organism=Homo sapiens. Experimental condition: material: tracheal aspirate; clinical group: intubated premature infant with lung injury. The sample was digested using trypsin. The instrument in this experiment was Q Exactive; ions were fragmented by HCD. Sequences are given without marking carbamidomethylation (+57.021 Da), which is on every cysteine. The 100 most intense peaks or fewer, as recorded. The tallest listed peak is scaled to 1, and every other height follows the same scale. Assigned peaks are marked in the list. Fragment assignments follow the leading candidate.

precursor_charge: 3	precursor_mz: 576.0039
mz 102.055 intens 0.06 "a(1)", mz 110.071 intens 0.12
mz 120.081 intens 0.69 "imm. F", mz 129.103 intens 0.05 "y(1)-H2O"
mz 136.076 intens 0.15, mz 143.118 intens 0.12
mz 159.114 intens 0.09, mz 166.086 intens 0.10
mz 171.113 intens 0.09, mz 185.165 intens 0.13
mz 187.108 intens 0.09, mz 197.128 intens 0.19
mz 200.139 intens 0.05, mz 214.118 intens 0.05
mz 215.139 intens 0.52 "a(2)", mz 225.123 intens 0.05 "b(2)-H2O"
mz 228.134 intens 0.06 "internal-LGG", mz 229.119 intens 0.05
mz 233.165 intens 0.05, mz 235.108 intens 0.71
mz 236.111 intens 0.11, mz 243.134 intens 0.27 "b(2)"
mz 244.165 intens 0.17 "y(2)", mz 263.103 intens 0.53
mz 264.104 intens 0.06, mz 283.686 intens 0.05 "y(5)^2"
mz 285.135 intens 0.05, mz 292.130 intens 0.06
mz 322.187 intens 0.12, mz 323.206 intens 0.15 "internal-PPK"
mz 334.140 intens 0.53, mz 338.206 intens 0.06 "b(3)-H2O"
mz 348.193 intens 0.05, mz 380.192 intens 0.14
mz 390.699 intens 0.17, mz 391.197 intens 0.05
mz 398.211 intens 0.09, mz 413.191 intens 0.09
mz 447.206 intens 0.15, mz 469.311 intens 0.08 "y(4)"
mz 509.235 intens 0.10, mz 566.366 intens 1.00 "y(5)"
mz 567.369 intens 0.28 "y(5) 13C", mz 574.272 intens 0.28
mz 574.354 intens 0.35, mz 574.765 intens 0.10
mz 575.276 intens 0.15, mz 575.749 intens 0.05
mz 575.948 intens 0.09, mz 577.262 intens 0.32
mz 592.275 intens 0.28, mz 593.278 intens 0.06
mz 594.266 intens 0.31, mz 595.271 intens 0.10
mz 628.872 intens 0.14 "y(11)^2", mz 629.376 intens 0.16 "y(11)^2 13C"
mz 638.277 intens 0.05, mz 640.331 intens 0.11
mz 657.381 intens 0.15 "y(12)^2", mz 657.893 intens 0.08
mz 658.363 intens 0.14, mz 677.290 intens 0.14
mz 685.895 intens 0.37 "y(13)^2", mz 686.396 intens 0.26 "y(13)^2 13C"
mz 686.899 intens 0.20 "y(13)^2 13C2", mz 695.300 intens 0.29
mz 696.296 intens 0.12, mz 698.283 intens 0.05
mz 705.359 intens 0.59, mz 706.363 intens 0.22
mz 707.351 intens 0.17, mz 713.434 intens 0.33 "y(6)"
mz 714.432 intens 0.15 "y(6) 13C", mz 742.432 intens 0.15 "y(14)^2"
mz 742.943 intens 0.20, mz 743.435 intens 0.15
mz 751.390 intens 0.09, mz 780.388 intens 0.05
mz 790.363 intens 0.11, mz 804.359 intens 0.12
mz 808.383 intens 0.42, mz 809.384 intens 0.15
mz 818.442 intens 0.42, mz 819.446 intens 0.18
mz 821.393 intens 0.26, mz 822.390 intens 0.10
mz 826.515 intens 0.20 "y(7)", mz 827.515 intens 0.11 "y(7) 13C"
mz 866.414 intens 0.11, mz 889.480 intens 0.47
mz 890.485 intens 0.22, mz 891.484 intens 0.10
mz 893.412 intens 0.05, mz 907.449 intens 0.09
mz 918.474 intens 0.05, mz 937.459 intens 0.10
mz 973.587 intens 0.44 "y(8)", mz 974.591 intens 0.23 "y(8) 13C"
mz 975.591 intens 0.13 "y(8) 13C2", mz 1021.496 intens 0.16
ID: ELLGGPSVFLFPPKPK - moderate, 80%; alternatively ELLGGPSVFIFPPKPK - very low, 15%
Leucine and isoleucine cannot be told apart here.
Neutral mass: 1724.990 Da